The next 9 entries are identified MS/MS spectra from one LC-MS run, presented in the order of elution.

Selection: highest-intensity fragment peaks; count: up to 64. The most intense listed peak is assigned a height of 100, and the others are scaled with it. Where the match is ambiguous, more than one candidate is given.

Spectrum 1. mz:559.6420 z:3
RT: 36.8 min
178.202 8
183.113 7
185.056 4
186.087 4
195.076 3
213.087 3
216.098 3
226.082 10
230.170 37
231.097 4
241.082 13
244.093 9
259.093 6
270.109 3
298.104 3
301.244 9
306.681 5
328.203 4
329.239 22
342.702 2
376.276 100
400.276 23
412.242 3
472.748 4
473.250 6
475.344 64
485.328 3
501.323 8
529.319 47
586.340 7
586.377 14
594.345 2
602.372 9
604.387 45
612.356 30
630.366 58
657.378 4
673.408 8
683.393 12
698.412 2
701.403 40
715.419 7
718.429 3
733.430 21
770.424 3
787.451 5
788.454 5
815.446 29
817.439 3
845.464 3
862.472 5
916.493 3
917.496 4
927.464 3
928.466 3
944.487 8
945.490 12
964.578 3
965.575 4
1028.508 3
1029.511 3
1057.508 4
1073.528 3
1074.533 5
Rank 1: [+229.1629]-VAETANEEEVK[+229.1629]
ID confidence: 0.99
Close rivals: none
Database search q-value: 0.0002
Ion assignments: 376.276 (y1), 475.344 (y2), 604.387 (y3), 733.430 (y4), 862.472 (y5), 329.239 (b1), 400.276 (b2), 529.319 (b3), 630.366 (b4), 701.403 (b5), 815.446 (b6), 944.487 (b7), 1073.528 (b8), 586.377 (y3-H2O), 715.419 (y4-H2O), 612.356 (b4-H2O), 683.393 (b5-H2O), 927.464 (b7-NH3), 301.244 (a1), 501.323 (a3), 602.372 (a4), 673.408 (a5), 787.451 (a6), 916.493 (a7), 186.087 (internal AN), 213.087 (internal ET-H2O), 216.098 (internal NE-CO), 226.082 (internal NE-H2O), 231.097 (internal ET), 241.082 (internal EE-H2O), 244.093 (internal NE), 259.093 (internal EE), 230.170 (intact tag)

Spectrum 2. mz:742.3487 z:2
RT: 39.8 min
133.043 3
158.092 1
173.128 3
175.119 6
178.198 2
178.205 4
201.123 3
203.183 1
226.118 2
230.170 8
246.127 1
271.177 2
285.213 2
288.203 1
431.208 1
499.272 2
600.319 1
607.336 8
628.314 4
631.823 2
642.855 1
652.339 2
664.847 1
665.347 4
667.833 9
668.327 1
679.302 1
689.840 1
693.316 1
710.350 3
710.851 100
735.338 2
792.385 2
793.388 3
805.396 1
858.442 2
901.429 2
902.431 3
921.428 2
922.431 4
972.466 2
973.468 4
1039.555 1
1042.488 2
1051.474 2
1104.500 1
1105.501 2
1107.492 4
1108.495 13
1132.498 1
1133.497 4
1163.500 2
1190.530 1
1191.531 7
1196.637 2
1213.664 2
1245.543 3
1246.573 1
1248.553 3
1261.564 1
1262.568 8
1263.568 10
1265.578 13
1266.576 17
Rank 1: [+229.1629]-M[+15.9949]GEEIC[+57.0215]AC[+57.0215]IR
ID confidence: 0.90
Close rivals: none
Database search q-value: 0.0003
Ion assignments: 175.119 (y1), 288.203 (y2), 679.302 (y5), 792.385 (y6), 921.428 (y7), 1107.492 (y9), 805.396 (b5), 158.092 (y1-NH3), 271.177 (y2-NH3), 431.208 (y3-NH3), 499.272 (b3-CH4SO), 628.314 (b4-CH4SO), 901.429 (b6-CH4SO), 972.466 (b7-CH4SO), 1132.498 (b8-CH4SO), 710.350 (precursor-CH4SO^2+), 133.043 (immonium C(cam)), 230.170 (intact tag)

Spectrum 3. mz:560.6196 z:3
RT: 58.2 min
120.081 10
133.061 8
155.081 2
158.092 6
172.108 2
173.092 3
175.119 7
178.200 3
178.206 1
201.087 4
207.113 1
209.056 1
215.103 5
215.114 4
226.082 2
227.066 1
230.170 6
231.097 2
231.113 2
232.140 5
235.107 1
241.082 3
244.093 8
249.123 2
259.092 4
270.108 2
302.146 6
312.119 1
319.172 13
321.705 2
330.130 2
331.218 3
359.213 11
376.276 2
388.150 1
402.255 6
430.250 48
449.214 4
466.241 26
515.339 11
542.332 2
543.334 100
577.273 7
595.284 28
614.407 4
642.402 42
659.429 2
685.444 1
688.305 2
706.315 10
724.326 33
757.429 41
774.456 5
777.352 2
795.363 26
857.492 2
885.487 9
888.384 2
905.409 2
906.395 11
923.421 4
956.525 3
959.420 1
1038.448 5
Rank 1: [+229.1629]-EALVDQAEEFSGR
ID confidence: 0.99
Close rivals: none
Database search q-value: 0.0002
Ion assignments: 175.119 (y1), 232.140 (y2), 319.172 (y3), 466.241 (y4), 595.284 (y5), 724.326 (y6), 795.363 (y7), 923.421 (y8), 1038.448 (y9), 359.213 (b1), 430.250 (b2), 543.334 (b3), 642.402 (b4), 757.429 (b5), 885.487 (b6), 956.525 (b7), 158.092 (y1-NH3), 215.114 (y2-NH3), 302.146 (y3-NH3), 449.214 (y4-NH3), 577.273 (y5-H2O), 706.315 (y6-H2O), 777.352 (y7-H2O), 905.409 (y8-H2O), 906.395 (y8-NH3), 331.218 (a1), 402.255 (a2), 515.339 (a3), 614.407 (a4), 857.492 (a6), 173.092 (internal AE-CO), 201.087 (internal AE), 207.113 (internal FS-CO), 215.103 (internal VD), 231.097 (internal EE-CO), 235.107 (internal FS), 241.082 (internal EE-H2O), 244.093 (internal DQ), 259.092 (internal EE), 312.119 (internal AEE-H2O), 330.130 (internal AEE), 120.081 (immonium F), 230.170 (intact tag)

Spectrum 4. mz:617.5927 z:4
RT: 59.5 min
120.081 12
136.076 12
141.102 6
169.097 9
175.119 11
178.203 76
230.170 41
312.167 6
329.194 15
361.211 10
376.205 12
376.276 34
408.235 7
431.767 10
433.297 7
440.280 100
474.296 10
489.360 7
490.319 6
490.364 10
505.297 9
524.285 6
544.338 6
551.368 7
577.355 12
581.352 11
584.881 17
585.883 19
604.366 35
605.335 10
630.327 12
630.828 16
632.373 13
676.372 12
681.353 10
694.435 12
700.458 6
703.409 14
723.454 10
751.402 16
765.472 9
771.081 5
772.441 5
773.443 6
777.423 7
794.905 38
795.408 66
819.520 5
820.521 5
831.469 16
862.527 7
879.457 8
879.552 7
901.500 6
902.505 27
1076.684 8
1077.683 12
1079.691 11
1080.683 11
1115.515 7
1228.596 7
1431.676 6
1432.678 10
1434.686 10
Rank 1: [+229.1629]-MIMATNRPDTLDPALLRPGR
ID confidence: 0.99
Close rivals: none
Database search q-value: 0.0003
Ion assignments: 175.119 (y1), 329.194 (y3), 879.552 (y8), 440.280 (y8^2+), 361.211 (b1), 474.296 (b2), 605.335 (b3), 676.372 (b4), 777.423 (b5), 524.285 (b7^2+), 630.327 (b9^2+), 794.905 (b12^2+), 312.167 (y3-NH3), 581.352 (y5-NH3), 694.435 (y6-NH3), 765.472 (y7-NH3), 862.527 (y8-NH3), 431.767 (y8-NH3^2+), 551.368 (internal PALLR), 230.170 (intact tag), 630.828 (b9^2+ 13C), 795.408 (b12^2+ 13C)

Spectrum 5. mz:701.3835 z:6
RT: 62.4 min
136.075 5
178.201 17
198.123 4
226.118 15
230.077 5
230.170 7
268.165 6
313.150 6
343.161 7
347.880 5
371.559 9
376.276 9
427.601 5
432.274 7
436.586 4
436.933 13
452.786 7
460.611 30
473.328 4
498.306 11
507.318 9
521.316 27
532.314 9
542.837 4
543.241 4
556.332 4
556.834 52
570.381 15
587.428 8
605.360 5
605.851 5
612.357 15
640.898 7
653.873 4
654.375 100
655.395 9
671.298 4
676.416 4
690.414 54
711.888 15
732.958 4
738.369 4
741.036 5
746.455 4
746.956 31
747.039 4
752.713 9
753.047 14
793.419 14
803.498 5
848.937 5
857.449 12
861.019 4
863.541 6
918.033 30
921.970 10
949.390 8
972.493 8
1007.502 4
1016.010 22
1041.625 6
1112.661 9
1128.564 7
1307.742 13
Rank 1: [+229.1629]-K[+229.1629]PGYHAPVALLNDIPQSTEQYDPFAEHRPPK[+229.1629]
ID confidence: 0.99
Close rivals: none
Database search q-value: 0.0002
Ion assignments: 376.276 (y1), 473.328 (y2), 570.381 (y3), 863.541 (y5), 432.274 (y5^2+), 532.314 (y7^2+), 605.851 (y8^2+), 1307.742 (y9), 654.375 (y9^2+), 436.586 (y9^3+), 711.888 (y10^2+), 793.419 (y11^2+), 857.449 (y12^2+), 921.970 (y13^2+), 972.493 (y14^2+), 1016.010 (y15^2+), 1128.564 (y17^2+), 752.713 (y17^3+), 587.428 (b1), 452.786 (b4^2+), 1041.625 (b5), 521.316 (b5^2+), 347.880 (b5^3+), 1112.661 (b6), 556.834 (b6^2+), 371.559 (b6^3+), 605.360 (b7^2+), 436.933 (b8^3+), 690.414 (b9^2+), 460.611 (b9^3+), 746.956 (b10^2+), 498.306 (b10^3+), 803.498 (b11^2+), 918.033 (b13^2+), 612.357 (b13^3+), 848.937 (y12-NH3^2+), 1007.502 (y15-NH3^2+), 198.123 (internal PQ-CO), 226.118 (internal PQ), 230.077 (internal ND), 268.165 (internal APV), 313.150 (internal PQS), 343.161 (internal LND), 543.241 (internal PQSTE), 671.298 (internal PQSTEQ), 738.369 (internal PFAEHR), 136.075 (immonium Y), 230.170 (intact tag), 753.047 (y17^3+ 13C)

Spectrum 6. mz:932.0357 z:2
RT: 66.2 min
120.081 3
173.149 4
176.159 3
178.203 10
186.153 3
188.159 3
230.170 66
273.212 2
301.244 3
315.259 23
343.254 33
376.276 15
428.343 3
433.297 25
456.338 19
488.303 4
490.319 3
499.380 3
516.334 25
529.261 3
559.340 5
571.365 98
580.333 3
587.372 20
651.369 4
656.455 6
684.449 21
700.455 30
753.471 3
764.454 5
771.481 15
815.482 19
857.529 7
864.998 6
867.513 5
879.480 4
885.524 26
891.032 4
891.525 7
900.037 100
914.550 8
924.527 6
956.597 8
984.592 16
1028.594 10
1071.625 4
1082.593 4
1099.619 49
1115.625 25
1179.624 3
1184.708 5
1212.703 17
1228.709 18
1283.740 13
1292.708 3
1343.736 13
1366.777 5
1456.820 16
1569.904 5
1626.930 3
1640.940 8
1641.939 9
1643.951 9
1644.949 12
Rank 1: [+229.1629]-ILDISNVDLAM[+15.9949]GK[+229.1629]
ID confidence: 0.99
Close rivals: none
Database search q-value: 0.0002
Ion assignments: 376.276 (y1), 433.297 (y2), 580.333 (y3), 651.369 (y4), 764.454 (y5), 879.480 (y6), 1179.624 (y9), 1292.708 (y10), 343.254 (b1), 456.338 (b2), 571.365 (b3), 684.449 (b4), 771.481 (b5), 885.524 (b6), 984.592 (b7), 1099.619 (b8), 1212.703 (b9), 1283.740 (b10), 516.334 (y3-CH4SO), 587.372 (y4-CH4SO), 700.455 (y5-CH4SO), 815.482 (y6-CH4SO), 914.550 (y7-CH4SO), 1028.594 (y8-CH4SO), 1115.625 (y9-CH4SO), 1228.709 (y10-CH4SO), 1343.736 (y11-CH4SO), 1456.820 (y12-CH4SO), 753.471 (b5-H2O), 867.513 (b6-H2O), 1082.593 (b8-NH3), 1366.777 (b11-CH4SO), 315.259 (a1), 428.343 (a2), 656.455 (a4), 857.529 (a6), 956.597 (a7), 1071.625 (a8), 1184.708 (a9), 900.037 (precursor-CH4SO^2+), 230.170 (intact tag)

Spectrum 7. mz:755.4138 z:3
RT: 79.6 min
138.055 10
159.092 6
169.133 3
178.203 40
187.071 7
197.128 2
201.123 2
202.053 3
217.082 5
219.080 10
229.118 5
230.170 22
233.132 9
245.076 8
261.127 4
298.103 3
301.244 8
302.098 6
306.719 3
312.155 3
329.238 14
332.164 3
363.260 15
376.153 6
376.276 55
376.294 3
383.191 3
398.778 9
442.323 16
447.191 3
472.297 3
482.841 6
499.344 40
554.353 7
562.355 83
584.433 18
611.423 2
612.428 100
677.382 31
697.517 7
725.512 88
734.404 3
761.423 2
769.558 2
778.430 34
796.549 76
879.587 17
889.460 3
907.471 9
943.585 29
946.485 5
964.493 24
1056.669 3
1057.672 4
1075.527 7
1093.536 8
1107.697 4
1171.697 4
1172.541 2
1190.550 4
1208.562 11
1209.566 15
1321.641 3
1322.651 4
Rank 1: [+229.1629]-VLGILAM[+15.9949]IDEGETDWK[+229.1629]
ID confidence: 0.99
Close rivals: none
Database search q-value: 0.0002
Ion assignments: 376.276 (y1), 562.355 (y2), 677.382 (y3), 778.430 (y4), 907.471 (y5), 964.493 (y6), 1093.536 (y7), 1208.562 (y8), 1321.641 (y9), 329.238 (b1), 442.323 (b2), 499.344 (b3), 612.428 (b4), 725.512 (b5), 796.549 (b6), 943.585 (b7), 1056.669 (b8), 1171.697 (b9), 889.460 (y5-H2O), 946.485 (y6-H2O), 1075.527 (y7-H2O), 1190.550 (y8-H2O), 879.587 (b7-CH4SO), 1107.697 (b9-CH4SO), 301.244 (a1), 584.433 (a4), 697.517 (a5), 187.071 (internal EG), 201.123 (internal ID-CO), 217.082 (internal TD), 219.080 (internal AM[+15.9949]), 229.118 (internal ID), 233.132 (internal M[+15.9949]I-CO), 245.076 (internal DE), 261.127 (internal M[+15.9949]I), 302.098 (internal DEG), 332.164 (internal LAM[+15.9949]), 376.153 (internal M[+15.9949]ID), 447.191 (internal AM[+15.9949]ID), 159.092 (immonium W), 230.170 (intact tag), 1057.672 (b8 13C), 1209.566 (y8 13C), 1322.651 (y9 13C)

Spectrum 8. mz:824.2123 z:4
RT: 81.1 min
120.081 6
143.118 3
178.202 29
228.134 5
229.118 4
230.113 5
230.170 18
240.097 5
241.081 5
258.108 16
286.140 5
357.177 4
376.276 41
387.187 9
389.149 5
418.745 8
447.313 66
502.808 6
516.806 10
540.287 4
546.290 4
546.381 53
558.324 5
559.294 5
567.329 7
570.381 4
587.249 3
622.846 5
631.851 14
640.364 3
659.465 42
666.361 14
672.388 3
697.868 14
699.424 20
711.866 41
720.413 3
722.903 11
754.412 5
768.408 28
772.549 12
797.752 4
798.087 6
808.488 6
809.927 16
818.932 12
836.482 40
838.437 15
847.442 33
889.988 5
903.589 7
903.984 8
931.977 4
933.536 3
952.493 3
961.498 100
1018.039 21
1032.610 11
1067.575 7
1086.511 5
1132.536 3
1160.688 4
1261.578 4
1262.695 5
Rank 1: [+229.1629]-LQVEHPVTEC[+57.0215]ITGLDLVQEMILVAK[+229.1629]
ID confidence: 0.99
Close rivals: none
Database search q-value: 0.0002
Ion assignments: 376.276 (y1), 447.313 (y2), 546.381 (y3), 659.465 (y4), 772.549 (y5), 903.589 (y6), 1160.688 (y8), 570.381 (b3), 699.424 (b4), 836.482 (b5), 418.745 (b5^2+), 933.536 (b6), 1032.610 (b7), 516.806 (b7^2+), 567.329 (b8^2+), 1262.695 (b9), 631.851 (b9^2+), 711.866 (b10^2+), 768.408 (b11^2+), 818.932 (b12^2+), 847.442 (b13^2+), 903.984 (b14^2+), 961.498 (b15^2+), 1018.039 (b16^2+), 1067.575 (b17^2+), 558.324 (b8-H2O^2+), 622.846 (b9-H2O^2+), 809.927 (b12-H2O^2+), 838.437 (b13-H2O^2+), 952.493 (b15-H2O^2+), 808.488 (a5), 228.134 (internal QV), 229.118 (internal VE), 230.113 (internal QE-CO), 240.097 (internal QE-H2O), 258.108 (internal QE), 286.140 (internal GLD), 357.177 (internal QVE), 387.187 (internal TGLD), 389.149 (internal QEM), 587.249 (internal PVTEC[+57.0215]), 230.170 (intact tag)

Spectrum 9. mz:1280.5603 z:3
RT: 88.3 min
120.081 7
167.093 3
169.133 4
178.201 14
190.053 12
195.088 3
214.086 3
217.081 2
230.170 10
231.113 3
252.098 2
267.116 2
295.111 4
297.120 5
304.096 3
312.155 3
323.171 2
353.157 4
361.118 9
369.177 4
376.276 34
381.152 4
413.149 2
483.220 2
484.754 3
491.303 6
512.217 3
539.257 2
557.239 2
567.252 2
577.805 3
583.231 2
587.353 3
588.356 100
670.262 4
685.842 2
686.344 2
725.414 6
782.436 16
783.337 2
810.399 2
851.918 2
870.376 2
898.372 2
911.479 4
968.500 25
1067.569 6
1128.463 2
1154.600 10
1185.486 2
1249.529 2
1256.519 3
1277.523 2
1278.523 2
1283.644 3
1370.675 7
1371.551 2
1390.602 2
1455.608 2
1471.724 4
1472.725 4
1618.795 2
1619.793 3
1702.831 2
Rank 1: [+42.0106]-M[+15.9949]NGPVDGLC[+57.0215]DHSLSEEGAFM[+15.9949]FTSESVGEGHPDK[+229.1629]
ID confidence: 0.99
Close rivals: none
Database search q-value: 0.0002
Ion assignments: 376.276 (y1), 491.303 (y2), 588.356 (y3), 725.414 (y4), 782.436 (y5), 911.479 (y6), 968.500 (y7), 484.754 (y7^2+), 1067.569 (y8), 1154.600 (y9), 577.805 (y9^2+), 1283.644 (y10), 1370.675 (y11), 685.842 (y11^2+), 1471.724 (y12), 1618.795 (y13), 190.053 (b1), 304.096 (b2), 361.118 (b3), 557.239 (b5), 297.120 (b3-CH4SO), 1277.523 (b12-CH4SO), 1390.602 (b13-CH4SO), 167.093 (internal GH-CO), 195.088 (internal GH), 217.081 (internal SE), 267.116 (internal FM[+15.9949]-CO), 295.111 (internal FM[+15.9949]), 312.155 (internal PVD), 369.177 (internal GPVD), 381.152 (internal GEGH), 120.081 (immonium F), 230.170 (intact tag), 686.344 (y11^2+ 13C), 1278.523 (b12-CH4SO 13C), 1472.725 (y12 13C), 1619.793 (y13 13C)

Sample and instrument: Species of origin: Mus musculus. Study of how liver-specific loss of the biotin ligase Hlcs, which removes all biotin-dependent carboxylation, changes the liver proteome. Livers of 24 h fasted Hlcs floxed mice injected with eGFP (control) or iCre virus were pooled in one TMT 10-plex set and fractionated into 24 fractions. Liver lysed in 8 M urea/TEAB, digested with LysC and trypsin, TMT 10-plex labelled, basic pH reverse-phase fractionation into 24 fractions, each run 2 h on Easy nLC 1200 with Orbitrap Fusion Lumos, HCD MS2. The sample: run type: fraction series; material: liver; genotype: Hlcs floxed; time: 24 h fasted; tmt mix: eGFP-injected control and iCre-injected Hlcs liver knockout; fraction: 10. Digestion enzyme: trypsin. Instrument and fragmentation method: Orbitrap Fusion Lumos, HCD.